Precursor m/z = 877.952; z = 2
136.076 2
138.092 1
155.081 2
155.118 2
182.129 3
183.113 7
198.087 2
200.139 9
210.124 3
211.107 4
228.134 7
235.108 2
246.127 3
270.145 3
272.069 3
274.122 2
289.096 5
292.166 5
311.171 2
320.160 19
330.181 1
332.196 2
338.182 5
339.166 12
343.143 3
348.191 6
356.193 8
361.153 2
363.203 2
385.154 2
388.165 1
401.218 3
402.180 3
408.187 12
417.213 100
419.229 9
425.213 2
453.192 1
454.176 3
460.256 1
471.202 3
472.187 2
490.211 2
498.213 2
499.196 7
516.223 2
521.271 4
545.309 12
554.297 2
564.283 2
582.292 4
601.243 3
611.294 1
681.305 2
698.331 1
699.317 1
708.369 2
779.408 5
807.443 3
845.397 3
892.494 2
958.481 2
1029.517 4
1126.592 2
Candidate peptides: {"QVQC[+57.0215]ISFIAYKPPGF": "high"}
Cleavages seen: 10 of 14
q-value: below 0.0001
Protein match: Ribulose bisphosphate carboxylase small subunit, chloroplastic (RBCS, A0A151SXE5)
Residues: 158-172
Precursor neutral mass: 1753.889 Da
Residues whose order the peaks leave open: Q1-V2, S6-F7, P13-F15
Peaks accounted for:
136.076 2 Imm-Y
138.092 1 ?
155.081 2 internal PG
155.118 2 ?
182.129 3 ?
183.113 7 ?
198.087 2 ?
200.139 9 a2+
210.124 3 b2-H2O+
211.107 4 b2-NH3+
228.134 7 b2+
235.108 2 internal SF
246.127 3 internal C[+57.0215]I-CO
270.145 3 ?
272.069 3 ?
274.122 2 internal C[+57.0215]I
289.096 5 internal QC[+57.0215]
292.166 5 internal YK
311.171 2 ?
320.160 19 y3+
330.181 1 internal ISF-H2O
332.196 2 internal FIA
338.182 5 b3-H2O+
339.166 12 b3-NH3+
343.143 3 internal C[+57.0215]IS-H2O
348.191 6 internal ISF
356.193 8 b3+
361.153 2 internal C[+57.0215]IS
363.203 2 internal AYK
385.154 2 ?
388.165 1 internal VQC[+57.0215]
401.218 3 ?
402.180 3 internal QC[+57.0215]I
408.187 12 ?
417.213 100 y4+
419.229 9 internal SFIA
425.213 2 ?
453.192 1 ?
454.176 3 ?
460.256 1 internal AYKP
471.202 3 ?
472.187 2 ?
490.211 2 ?
498.213 2 b4-H2O+
499.196 7 b4-NH3+
516.223 2 b4+
521.271 4 ?
545.309 12 y5+
554.297 2 ?
564.283 2 ?
582.292 4 ?
601.243 3 ?
611.294 1 b5-H2O+
681.305 2 ?
698.331 1 b6-H2O+
699.317 1 b6-NH3+
708.369 2 y6+
779.408 5 y7+
807.443 3 ?
845.397 3 b7-H2O+
892.494 2 y8+
958.481 2 b8-H2O+
1029.517 4 b9-H2O+
1126.592 2 y10+

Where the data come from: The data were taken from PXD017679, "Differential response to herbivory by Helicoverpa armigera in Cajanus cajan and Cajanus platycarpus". The material is from Cajanus cajan. Leaf proteomes of pod borer susceptible Cajanus cajan and resistant wild relative Cajanus platycarpus are compared after Helicoverpa armigera herbivory. The design likely includes control and herbivore-fed leaves at time points such as 96 h. Recorded for this sample: material: leaf. Protein digestion was performed with trypsin. Acquisition was done on Q Exactive HF.